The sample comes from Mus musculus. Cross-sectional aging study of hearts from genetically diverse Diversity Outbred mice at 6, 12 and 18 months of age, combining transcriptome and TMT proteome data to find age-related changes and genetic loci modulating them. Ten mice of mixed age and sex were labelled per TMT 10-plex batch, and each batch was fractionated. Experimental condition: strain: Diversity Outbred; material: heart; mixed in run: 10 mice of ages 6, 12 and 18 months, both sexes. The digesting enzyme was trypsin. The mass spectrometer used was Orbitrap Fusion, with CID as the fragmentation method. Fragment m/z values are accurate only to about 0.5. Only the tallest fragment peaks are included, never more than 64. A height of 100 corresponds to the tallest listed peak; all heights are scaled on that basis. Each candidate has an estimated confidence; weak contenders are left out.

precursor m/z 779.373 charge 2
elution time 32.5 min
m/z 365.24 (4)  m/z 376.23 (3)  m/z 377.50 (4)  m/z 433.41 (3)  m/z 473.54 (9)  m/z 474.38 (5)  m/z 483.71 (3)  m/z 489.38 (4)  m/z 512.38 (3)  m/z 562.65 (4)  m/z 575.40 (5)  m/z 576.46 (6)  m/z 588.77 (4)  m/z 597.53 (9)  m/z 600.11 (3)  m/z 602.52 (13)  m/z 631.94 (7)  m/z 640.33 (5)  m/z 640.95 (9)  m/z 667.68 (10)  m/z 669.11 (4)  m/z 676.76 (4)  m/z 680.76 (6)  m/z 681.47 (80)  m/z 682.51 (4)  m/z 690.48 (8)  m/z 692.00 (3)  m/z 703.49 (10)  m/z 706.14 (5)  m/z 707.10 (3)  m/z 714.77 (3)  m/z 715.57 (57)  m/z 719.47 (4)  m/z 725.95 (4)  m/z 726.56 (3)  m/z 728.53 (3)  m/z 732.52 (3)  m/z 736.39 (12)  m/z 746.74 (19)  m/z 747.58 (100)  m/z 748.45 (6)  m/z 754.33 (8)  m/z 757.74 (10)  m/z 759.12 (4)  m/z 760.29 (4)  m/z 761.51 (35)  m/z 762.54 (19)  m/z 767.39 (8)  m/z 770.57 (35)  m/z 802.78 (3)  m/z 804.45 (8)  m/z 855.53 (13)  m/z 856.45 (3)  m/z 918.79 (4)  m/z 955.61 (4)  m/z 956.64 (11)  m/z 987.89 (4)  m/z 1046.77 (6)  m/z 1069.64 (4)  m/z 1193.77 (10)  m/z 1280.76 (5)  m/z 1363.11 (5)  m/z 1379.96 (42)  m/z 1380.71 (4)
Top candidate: [+229.1629]-TGTLTTNQM[+15.9949]SVC[+57.0215] [0.99]
Mods: a TMT 6/10/11-plex tag on the N-terminus, oxidation on M9 and carbamidomethylation on C12
Formula: C59[13C]4H109N16[15N]O24S2
Monoisotopic mass: 1556.7377 Da
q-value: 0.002
Precursor neutral mass: 1556.731 Da
Specificity: one end was not made by the enzyme
Order taken from the database: T1-T3
Marked peaks:
365.24: y3 +SVC[+57.0215]
512.38: y4 +M[+15.9949]
640.33: y5 +Q
754.33: y6 +N
855.53: y7 +T
956.64: y8 +T
1069.64: y9 +L
489.38: b3 +[+229.1629]-TGT
602.52: b4 +L
703.49: b5 +T
804.45: b6 +T
918.79: b7 +N
1046.77: b8 +Q
1193.77: b9 +M[+15.9949]
1280.76: b10 +S
1379.96: b11 +V
736.39: y6-H2O
770.57: precursor-H2O++
856.45: y7 M+1